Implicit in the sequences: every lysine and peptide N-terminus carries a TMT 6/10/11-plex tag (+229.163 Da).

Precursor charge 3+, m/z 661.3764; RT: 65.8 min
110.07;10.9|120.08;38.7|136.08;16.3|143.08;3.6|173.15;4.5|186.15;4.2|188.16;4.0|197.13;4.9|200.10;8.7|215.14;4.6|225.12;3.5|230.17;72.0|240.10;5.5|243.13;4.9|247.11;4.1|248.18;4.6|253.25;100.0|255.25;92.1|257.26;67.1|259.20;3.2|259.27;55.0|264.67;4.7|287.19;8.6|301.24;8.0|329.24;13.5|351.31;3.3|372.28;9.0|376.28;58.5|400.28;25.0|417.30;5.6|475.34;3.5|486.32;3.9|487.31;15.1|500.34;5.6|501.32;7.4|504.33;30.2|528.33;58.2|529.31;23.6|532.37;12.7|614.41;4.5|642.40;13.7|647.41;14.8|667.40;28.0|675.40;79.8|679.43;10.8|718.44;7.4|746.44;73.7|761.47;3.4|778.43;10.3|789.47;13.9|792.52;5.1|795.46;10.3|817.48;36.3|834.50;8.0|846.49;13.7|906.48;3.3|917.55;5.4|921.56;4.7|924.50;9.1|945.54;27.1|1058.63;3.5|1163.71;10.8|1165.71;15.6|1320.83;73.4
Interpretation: VAQFAAQLEQYQK
Posterior probability: 99%
Could also be: none in contention
Formula: C85[13C]8H146N20[15N]2O25 | Calculated monoisotopic mass: 1981.1039 Da | Error: +1.8 ppm | Share of listed intensity explained: 52% | Bonds covered: 12 of 12 | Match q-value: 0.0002 | Source protein: Alpha-soluble NSF attachment protein (KIW84_053848, A0A9D4WW82) | Location: 158-170 | Taxon: Pisum sativum
Labelled peaks:
110.07;10.9 <unknown>|120.08;38.7 <F immonium>|136.08;16.3 <Y immonium>|143.08;3.6 <internal-AA>|173.15;4.5 <unknown>|186.15;4.2 <unknown>|188.16;4.0 <unknown>|197.13;4.9 <unknown>|200.10;8.7 <internal-AQ>|215.14;4.6 <internal-LE-CO>|225.12;3.5 <internal-LE-H2O>|230.17;72.0 <whole tag>|240.10;5.5 <unknown>|243.13;4.9 <internal-LE>|247.11;4.1 <unknown>|248.18;4.6 <unknown>|253.25;100.0 <unknown>|255.25;92.1 <unknown>|257.26;67.1 <unknown>|259.20;3.2 <unknown>|259.27;55.0 <unknown>|264.67;4.7 <unknown>|287.19;8.6 <unknown>|301.24;8.0 <a1>|329.24;13.5 <b1>|351.31;3.3 <unknown>|372.28;9.0 <a2>|376.28;58.5 <y1>|400.28;25.0 <b2>|417.30;5.6 <unknown>|475.34;3.5 <unknown>|486.32;3.9 <y2-H2O>|487.31;15.1 <y2-NH3>|500.34;5.6 <a3>|501.32;7.4 <unknown>|504.33;30.2 <y2>|528.33;58.2 <b3>|529.31;23.6 <unknown>|532.37;12.7 <unknown>|614.41;4.5 <unknown>|642.40;13.7 <unknown>|647.41;14.8 <a4>|667.40;28.0 <y3>|675.40;79.8 <b4>|679.43;10.8 <unknown>|718.44;7.4 <a5>|746.44;73.7 <b5>|761.47;3.4 <unknown>|778.43;10.3 <y4-NH3>|789.47;13.9 <unknown>|792.52;5.1 <unknown>|795.46;10.3 <y4>|817.48;36.3 <b6>|834.50;8.0 <unknown>|846.49;13.7 <unknown>|906.48;3.3 <y5-H2O>|917.55;5.4 <unknown>|921.56;4.7 <unknown>|924.50;9.1 <y5>|945.54;27.1 <b7>|1058.63;3.5 <unknown>|1163.71;10.8 <unknown>|1165.71;15.6 <unknown>|1320.83;73.4 <unknown>
Probable co-eluting peptide: GLELFGVK, 2+, precursor 660.92. Ions: y2 475.34, y3 532.37, b4 642.40, y4 679.43, b5 789.47, y5 792.52, b6 846.49, y6 921.56

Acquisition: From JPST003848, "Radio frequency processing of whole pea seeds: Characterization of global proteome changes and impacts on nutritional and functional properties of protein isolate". The origin of the sample is Lathyrus oleraceus subsp. oleraceus. Yellow pea seeds were treated with radio frequency processing and the protein isolate was analysed by TMT-labelled global proteomics. Runs are fractions of two TMT plexes; the mixed conditions are labelled within each run. The proteins underwent trypsin digestion. Note that the instrument was Q Exactive.